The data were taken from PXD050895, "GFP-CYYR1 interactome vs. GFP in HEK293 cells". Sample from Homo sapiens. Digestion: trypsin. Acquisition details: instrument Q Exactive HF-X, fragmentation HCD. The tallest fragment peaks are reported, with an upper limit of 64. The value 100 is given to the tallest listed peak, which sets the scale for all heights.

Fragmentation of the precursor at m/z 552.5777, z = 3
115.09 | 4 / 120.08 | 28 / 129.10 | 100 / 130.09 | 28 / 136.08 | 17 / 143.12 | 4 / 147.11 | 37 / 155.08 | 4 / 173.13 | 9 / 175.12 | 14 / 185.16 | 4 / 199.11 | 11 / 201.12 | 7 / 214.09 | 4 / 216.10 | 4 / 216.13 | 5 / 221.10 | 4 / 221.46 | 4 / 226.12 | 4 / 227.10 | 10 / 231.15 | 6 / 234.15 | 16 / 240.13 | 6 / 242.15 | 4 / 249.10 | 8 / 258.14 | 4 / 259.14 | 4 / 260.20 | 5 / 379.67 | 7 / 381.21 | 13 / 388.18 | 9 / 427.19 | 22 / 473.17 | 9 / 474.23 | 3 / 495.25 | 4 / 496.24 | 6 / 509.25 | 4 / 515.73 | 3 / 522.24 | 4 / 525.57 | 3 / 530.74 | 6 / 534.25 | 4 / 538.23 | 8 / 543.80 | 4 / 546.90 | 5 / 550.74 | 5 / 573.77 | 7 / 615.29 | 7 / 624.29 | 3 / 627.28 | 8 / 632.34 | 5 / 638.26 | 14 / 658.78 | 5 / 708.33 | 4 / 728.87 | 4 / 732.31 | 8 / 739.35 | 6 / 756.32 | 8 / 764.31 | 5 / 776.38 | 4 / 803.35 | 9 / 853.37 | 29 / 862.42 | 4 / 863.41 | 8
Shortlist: {"KFM(+15.99)DQHPEMDFSK": 0.99}
Modified residues: oxidation on M3 | Formula: C72H106N18O23S2 | Mass error: -0.4 ppm | Share of listed intensity explained: 65% | Precursor neutral mass: 1654.711 Da
Peak annotations: imm F = 120.08, y1-H2O = 129.10, y1-NH3 = 130.09, y1 = 147.11, internal-PE-CO = 199.11, y2-H2O = 216.13, internal-PE = 227.10, y2 = 234.15, b2-NH3 = 259.14, y3 = 381.21, y7²⁺ = 427.19, internal-PEMD = 473.17, b4-CH4SO = 474.23, y4 = 496.24, b4 = 538.23, parent-NH3³⁺ = 546.90, y9-H2O²⁺ = 550.74, y5 = 627.28, b10²⁺ = 638.26, y12-CH4SO²⁺ = 732.31, b6-CH4SO = 739.35, y6 = 756.32, y12²⁺ = 764.31, b6 = 803.35, y7 = 853.37